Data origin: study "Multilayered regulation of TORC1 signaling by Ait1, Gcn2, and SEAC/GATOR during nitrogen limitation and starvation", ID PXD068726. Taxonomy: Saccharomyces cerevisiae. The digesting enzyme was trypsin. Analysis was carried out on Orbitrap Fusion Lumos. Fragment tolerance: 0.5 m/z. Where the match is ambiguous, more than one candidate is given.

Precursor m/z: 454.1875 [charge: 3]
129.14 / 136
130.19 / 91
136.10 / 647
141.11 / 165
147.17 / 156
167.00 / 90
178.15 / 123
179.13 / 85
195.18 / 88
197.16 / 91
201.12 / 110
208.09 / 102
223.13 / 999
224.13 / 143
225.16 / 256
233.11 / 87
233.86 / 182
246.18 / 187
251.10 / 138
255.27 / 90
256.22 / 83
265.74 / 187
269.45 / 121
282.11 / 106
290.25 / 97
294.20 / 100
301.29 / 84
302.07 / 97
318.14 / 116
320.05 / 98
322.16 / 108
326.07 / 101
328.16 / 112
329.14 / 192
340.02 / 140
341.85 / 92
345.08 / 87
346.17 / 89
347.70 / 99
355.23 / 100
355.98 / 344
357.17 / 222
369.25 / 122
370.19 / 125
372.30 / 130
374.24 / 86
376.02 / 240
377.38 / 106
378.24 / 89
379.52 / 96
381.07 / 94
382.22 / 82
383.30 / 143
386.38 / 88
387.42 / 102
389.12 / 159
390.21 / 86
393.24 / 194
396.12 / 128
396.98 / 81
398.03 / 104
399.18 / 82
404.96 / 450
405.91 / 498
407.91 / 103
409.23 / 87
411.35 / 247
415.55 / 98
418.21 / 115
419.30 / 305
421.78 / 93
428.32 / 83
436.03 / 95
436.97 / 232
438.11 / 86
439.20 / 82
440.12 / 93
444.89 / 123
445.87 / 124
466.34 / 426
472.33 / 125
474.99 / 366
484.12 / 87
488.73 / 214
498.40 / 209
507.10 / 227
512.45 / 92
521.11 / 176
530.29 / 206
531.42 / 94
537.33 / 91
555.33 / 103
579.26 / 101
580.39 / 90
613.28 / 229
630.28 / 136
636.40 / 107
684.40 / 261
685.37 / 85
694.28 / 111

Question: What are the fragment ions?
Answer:
- y2 +AR, 246.18
- y3 +M[Oxidation], 393.24
- y4 +H, 530.29
- y7^2 +NDL, 436.97
- b2 +SY, 251.10
- b3 +S[Phospho], 418.21
- a2, 223.13
- Y immonium, 136.10
- y4 13C, 531.42

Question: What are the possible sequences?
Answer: {"SYS[Phospho]ANDLHM[Oxidation]AR": "85%", "S[Phospho]YSANDLHM[Oxidation]AR": "10%"}

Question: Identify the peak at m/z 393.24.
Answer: The peak at m/z 393.24 belongs to y3, i.e. the last 3 residues (MAR), charge 1+.

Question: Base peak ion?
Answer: Identity of m/z 223.13: a2 - the first 2 residues (SY), charge 1+, minus CO.

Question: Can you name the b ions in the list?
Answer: b2 and b3.